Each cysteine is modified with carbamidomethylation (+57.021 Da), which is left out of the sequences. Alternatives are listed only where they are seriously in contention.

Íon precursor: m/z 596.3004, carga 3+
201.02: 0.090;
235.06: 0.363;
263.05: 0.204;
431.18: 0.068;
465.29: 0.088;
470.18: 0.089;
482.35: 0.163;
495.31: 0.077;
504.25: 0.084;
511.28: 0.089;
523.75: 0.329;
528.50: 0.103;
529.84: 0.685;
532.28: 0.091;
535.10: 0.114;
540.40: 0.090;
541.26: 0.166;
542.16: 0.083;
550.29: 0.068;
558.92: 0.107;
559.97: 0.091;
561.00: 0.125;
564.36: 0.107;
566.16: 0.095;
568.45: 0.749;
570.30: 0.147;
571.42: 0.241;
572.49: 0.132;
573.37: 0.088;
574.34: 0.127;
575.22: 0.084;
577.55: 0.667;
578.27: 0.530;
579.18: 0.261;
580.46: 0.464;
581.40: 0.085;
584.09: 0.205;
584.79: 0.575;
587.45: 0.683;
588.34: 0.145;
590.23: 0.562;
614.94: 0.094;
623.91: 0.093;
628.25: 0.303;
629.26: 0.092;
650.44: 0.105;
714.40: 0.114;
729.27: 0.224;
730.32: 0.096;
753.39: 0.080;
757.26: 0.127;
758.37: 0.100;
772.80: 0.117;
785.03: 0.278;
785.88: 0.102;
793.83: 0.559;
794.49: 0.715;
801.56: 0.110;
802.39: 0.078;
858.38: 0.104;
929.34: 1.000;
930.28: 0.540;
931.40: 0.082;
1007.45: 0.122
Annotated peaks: b8 = 929.34; b9²⁺ or y14³⁺ = 529.84; parent-H2O³⁺ = 590.23; y14²⁺ = 793.83; b8 isotope = 930.28; b10²⁺ = 580.46; y6 = 628.25; b10-H2O²⁺ = 571.42; y7 = 729.27; y5 = 541.26; b14²⁺ = 772.80; b6 = 714.40; b7 = 801.56; b12-H2O²⁺ = 650.44; y8 or y15²⁺ = 858.38; y7 isotope = 730.32; b11-H2O²⁺ = 614.94; b11²⁺ = 623.91; y6 isotope = 629.26; b2 = 201.02; y4 = 470.18; b8²⁺ = 465.29; b5-NH3 = 550.29
Sequence: AEPRLFSQETSANISH
Posterior probability: 90%
Modifications: none
Calculated monoisotopic mass: 1785.8646 Da
Bonds covered: 9 of 15
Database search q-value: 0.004
Specificity: one end was not made by the enzyme
Order not shown by the fragments: A1-E2, P3-F6, N13-I14, S15-H16

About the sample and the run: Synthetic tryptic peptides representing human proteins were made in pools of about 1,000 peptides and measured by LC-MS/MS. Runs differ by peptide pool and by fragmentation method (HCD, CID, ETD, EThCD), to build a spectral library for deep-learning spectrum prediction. Sample conditions: run type: standard; material: synthetic tryptic peptide pool. The mass spectrometer used was Orbitrap Fusion ETD, with CID as the fragmentation method. Low-resolution MS/MS; allow 0.5 m/z on fragment masses. Material: synthetic peptides.